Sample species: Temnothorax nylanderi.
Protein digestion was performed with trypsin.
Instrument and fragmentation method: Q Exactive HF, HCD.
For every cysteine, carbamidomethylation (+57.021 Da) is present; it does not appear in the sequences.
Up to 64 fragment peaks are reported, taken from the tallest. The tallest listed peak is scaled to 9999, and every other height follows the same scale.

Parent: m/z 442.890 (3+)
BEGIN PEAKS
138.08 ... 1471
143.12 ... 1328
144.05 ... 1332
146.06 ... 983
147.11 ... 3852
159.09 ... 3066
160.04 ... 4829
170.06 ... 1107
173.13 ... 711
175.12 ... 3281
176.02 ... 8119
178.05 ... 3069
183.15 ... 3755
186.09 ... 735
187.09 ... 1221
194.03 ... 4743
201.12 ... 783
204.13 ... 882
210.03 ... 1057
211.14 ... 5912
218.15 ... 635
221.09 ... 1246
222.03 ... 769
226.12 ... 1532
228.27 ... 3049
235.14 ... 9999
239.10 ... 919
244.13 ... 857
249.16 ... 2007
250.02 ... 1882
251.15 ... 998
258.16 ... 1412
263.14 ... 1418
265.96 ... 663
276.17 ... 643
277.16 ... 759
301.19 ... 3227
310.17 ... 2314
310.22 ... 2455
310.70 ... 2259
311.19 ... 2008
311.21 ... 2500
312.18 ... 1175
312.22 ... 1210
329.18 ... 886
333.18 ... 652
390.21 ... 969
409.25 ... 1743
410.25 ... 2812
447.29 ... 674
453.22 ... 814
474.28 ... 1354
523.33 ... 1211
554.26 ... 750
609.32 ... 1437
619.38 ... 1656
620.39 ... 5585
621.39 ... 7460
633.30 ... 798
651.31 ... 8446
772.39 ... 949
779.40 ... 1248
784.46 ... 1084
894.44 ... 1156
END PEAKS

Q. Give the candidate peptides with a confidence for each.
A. {"VWFDKPTYDR": "99%"}

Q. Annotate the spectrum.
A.
| m/z | ion |
|---|---|
| 175.12 | y1 |
| 554.26 | y4 |
| 651.31 | y5 |
| 779.40 | y6 |
| 390.21 | y6(2+) |
| 894.44 | y7 |
| 633.30 | y5-H2O |
| 258.16 | a2 |
| 159.09 | immonium W |

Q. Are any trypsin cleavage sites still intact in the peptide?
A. It has none.

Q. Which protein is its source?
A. Elongation factor 1-delta-like isoform X1 (LOC112458382, A0A6J1Q6B3, Temnothorax curvispinosus), residues 16 to 25 (not unique: other genes encoding it, 1).

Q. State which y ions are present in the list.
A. y1, y4, y5, y6 and y7.

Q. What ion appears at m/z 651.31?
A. That's y5 at m/z 651.31, in other words the last 5 residues (PTYDR), charge 1+.